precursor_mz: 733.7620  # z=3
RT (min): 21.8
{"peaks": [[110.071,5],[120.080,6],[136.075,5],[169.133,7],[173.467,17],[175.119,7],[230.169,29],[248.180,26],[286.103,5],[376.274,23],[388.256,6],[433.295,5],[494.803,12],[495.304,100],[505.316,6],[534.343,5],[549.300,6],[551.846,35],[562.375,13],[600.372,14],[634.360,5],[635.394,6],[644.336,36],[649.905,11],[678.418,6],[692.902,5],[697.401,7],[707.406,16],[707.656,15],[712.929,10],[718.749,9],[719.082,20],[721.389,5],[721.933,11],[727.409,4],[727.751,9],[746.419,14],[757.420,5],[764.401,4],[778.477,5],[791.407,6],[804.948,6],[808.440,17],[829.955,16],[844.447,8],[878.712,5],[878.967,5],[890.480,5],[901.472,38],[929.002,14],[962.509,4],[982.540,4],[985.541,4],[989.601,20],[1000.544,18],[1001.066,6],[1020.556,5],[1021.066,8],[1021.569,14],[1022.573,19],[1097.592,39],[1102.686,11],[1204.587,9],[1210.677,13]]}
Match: [TMT6plex]-K[TMT6plex]STVDLPVGSLPSEVGR, 99%
Modified residues: a TMT 6/10/11-plex tag on the N-terminus and a TMT 6/10/11-plex tag on K1
Intensity explained: 52%
Backbone bonds with an ion: 9 of 16
Protein match: Leucine rich repeat domain-containing protein (CTHT_0069340, G0SHA7)
Observed mass: 2198.264 Da
Order taken from the database: K1-T3, V4-D5, P12-G16
Peak identities:
- 175.119: y1
- 230.169: cleaved tag
- 388.256: b3 2+
- 495.304: b5 2+
- 549.300: y11 2+
- 551.846: b6 2+
- 600.372: b7 2+
- 644.336: y6
- 649.905: b8 2+
- 678.418: b9 2+
- 712.929: b10-H2O 2+
- 721.933: b10 2+
- 757.420: y7
- 778.477: b11 2+
- 844.447: y8
- 901.472: y9
- 989.601: b5
- 1000.544: y10
- 1097.592: y11
- 1102.686: b6
- 1210.677: y12

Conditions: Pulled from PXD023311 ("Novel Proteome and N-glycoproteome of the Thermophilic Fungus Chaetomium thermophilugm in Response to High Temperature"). Derived from Thermochaetoides thermophila. Recorded for this sample: strain: CGMCC 3.17990; material: mycelium; medium: CCM medium; time: 3 days growth; temperature: 30, 50 and 55 °C mixed in one TMT set; fraction: 11. Protein digestion was performed with trypsin. Run on Q Exactive Plus, fragmented with HCD.